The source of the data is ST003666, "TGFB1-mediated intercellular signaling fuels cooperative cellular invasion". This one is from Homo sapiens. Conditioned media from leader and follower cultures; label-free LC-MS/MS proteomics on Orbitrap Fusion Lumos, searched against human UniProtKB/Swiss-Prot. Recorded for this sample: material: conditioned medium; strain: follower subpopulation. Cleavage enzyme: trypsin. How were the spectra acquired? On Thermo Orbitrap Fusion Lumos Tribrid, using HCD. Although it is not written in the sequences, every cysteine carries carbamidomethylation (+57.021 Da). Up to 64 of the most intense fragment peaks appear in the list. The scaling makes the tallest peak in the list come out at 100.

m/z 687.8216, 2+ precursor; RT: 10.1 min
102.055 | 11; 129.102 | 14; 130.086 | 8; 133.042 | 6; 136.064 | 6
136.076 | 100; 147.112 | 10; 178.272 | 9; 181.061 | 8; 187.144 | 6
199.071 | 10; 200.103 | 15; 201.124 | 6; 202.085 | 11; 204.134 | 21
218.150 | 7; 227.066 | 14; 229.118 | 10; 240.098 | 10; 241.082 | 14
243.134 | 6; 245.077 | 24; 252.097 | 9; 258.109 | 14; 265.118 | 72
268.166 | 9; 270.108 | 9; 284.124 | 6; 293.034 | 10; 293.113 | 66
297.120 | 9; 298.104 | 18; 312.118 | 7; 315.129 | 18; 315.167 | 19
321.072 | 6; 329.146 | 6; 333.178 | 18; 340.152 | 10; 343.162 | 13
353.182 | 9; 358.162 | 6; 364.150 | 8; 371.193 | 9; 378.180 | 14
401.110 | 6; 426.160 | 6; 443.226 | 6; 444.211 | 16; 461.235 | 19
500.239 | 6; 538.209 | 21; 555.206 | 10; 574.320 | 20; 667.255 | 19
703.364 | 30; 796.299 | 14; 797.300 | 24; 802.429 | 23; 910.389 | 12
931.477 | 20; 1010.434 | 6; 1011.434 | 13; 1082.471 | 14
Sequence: EDAQEVELQEGK
Probability: 0.99
Modifications: none; Molecular formula: C56H91N15O25; Calculated mass: 1373.6311 Da; Share of listed intensity explained: 38%; Cleavages seen: 9 of 11; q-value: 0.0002; Residues the ladder does not order: E1-D2, A3-Q4
Assigned peaks: 703.36 is y6; 245.08 is b2; 802.43 is y7; 204.13 is y2; 931.48 is y8; 574.32 is y5; 315.17 is y3-H2O; 461.24 is y4; 333.18 is y3; 298.10 is b3-H2O; 315.13 is internal DAQ; 444.21 is y4-NH3; 227.07 is b2-H2O; 129.10 is y1-H2O; 102.06 is a1; 147.11 is y1; 555.21 is b5-H2O; 340.15 is internal EVE-H2O; 371.19 is internal ELQ; 353.18 is internal ELQ-H2O; 130.09 is y1-NH3; 443.23 is y4-H2O; 329.15 is internal AQE; 500.24 is internal ELQE; 426.16 is b4-H2O; 358.16 is internal EVE